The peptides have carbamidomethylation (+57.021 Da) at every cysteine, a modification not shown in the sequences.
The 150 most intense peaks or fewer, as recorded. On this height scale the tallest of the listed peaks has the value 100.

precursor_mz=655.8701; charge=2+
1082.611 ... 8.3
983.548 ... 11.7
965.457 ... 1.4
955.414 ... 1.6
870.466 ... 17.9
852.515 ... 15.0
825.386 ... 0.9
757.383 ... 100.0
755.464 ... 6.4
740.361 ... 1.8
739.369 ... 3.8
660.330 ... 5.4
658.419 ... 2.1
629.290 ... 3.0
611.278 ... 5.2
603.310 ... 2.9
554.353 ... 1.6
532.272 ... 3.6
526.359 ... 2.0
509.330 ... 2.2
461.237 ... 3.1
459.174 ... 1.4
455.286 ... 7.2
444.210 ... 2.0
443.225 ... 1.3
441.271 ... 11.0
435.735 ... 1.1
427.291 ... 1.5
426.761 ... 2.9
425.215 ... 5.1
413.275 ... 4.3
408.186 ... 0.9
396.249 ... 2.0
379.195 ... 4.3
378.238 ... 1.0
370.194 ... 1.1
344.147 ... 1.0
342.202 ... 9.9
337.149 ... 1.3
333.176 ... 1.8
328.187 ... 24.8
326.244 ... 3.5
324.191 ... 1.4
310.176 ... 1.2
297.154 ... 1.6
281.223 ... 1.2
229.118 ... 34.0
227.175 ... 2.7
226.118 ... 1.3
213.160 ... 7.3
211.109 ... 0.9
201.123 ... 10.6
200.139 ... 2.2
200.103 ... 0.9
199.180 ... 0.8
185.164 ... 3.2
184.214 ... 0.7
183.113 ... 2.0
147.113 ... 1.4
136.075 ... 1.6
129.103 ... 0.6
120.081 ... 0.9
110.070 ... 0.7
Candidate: VEVLLPGAAQGEK, almost certain, 99%
Formula: C58H99N15O19 | Theoretical neutral mass: 1309.7242 Da | Matched intensity: 84% | Bond coverage: 10 of 12 | Observed mass: 1309.726 Da | Order taken from the database: V1-E2, G11-E12
What each peak is: 129.103 = y1-H2O, 147.113 = y1, 185.164 = int(VL-CO), 199.180 = int(LL-CO), 200.103 = int(AQ), 201.123 = a2, 211.109 = b2-H2O, 213.160 = int(VL), 226.118 = int(PGA), 227.175 = int(LL), 229.118 = b2, 297.154 = int(PGAA), 310.176 = b3-H2O, 324.191 = int(EVL-H2O), 326.244 = int(VLL), 328.187 = b3, 333.176 = y3, 342.202 = int(EVL), 379.195 = y8++, 413.275 = a4, 425.215 = int(PGAAQ), 435.735 = y9++, 441.271 = b4, 443.225 = y4-H2O, 444.210 = y4-NH3, 455.286 = int(EVLL), 461.237 = y4, 526.359 = a5, 532.272 = y5, 554.353 = b5, 603.310 = y6, 660.330 = y7, 739.369 = y8-H2O, 740.361 = y8-NH3, 757.383 = y8, 870.466 = y9, 983.548 = y10, 1082.611 = y11

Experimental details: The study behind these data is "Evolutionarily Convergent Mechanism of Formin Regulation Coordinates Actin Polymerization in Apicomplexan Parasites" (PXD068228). Biological source: Toxoplasma gondii ME49. The study asks how formin 1 (FRM1) in Toxoplasma gondii is positioned at the parasite apex and regulated during the switch from intracellular replication to motility. Proteins bound to beads, likely co-purifying with FRM1, were identified by mass spectrometry; this revealed a complex with a protein methyltransferase. Sample conditions: strain: ME49; extract: in-gel tryptic digest. The enzyme used for digestion was trypsin. Which instrument? Orbitrap Eclipse.